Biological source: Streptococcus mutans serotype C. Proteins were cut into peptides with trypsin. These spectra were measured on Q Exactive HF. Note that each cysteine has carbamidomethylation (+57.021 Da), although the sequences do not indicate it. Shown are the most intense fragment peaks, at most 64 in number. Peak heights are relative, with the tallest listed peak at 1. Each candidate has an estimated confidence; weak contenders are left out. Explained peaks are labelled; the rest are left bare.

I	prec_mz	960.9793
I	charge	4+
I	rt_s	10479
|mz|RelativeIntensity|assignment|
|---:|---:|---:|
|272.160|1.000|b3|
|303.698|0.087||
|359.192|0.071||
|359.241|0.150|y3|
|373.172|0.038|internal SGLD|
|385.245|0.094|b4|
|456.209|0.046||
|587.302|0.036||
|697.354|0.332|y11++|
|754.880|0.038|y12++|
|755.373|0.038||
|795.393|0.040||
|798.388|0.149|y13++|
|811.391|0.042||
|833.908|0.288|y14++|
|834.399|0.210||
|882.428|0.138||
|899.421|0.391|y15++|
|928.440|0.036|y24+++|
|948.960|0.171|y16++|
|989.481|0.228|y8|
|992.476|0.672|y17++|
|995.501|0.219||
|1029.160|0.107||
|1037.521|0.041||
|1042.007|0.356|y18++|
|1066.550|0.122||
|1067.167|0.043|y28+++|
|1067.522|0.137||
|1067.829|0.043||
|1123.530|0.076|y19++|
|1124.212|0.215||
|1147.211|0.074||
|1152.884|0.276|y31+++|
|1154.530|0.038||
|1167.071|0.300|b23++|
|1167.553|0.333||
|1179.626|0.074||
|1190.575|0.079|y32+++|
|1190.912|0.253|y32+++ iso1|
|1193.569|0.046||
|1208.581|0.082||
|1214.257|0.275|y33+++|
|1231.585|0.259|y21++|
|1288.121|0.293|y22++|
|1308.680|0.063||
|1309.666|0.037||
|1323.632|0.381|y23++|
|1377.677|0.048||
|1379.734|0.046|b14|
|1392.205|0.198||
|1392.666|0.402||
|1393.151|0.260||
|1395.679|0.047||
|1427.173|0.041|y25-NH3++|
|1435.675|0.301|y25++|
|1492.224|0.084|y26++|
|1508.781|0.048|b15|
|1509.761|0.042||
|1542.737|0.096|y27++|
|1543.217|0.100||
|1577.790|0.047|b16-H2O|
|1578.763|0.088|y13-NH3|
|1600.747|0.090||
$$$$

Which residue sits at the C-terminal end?
It is arginine (R).

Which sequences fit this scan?
TVALSGLDTLSHALESYVSVMASDFTRPWSMEAIR
Estimated confidence: 0.99

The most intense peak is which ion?
m/z: 272.160 | Ion: b3 | Description: the first 3 residues (TVA), charge 1+